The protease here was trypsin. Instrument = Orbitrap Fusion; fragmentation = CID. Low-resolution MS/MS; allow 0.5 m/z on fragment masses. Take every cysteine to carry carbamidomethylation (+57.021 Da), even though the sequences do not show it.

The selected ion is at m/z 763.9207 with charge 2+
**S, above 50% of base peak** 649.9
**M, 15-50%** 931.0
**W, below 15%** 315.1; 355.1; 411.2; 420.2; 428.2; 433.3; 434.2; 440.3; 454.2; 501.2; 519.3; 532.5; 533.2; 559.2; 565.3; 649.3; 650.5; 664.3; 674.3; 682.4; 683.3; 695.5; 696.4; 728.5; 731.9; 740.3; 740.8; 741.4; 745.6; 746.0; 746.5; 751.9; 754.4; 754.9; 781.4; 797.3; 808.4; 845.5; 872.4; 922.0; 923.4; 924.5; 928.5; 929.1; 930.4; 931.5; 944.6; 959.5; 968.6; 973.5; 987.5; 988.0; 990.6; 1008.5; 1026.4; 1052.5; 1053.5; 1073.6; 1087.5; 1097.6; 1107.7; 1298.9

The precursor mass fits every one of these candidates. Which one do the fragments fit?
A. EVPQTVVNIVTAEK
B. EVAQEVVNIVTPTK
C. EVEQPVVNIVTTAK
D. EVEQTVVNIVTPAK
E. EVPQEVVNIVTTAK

Candidate E, EVPQEVVNIVTTAK.

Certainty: high
Assigned peaks: 420.2 is y_4; 519.3 is y_5 +V; 746.5 is y_7 +NI; 845.5 is y_8 +V; 944.6 is y_9 +V; 1073.6 is y_10 +E; 1298.9 is y_12 +PQ; 649.9 is y_12²⁺; 454.2 is b_4; 682.4 is b_6 +EV; 781.4 is b_7 +V; 1008.5 is b_9 +NI; 1107.7 is b_10 +V; 728.5 is y_7-H2O; 565.3 is b_5-H2O; 664.3 is b_6-H2O; 990.6 is b_9-H2O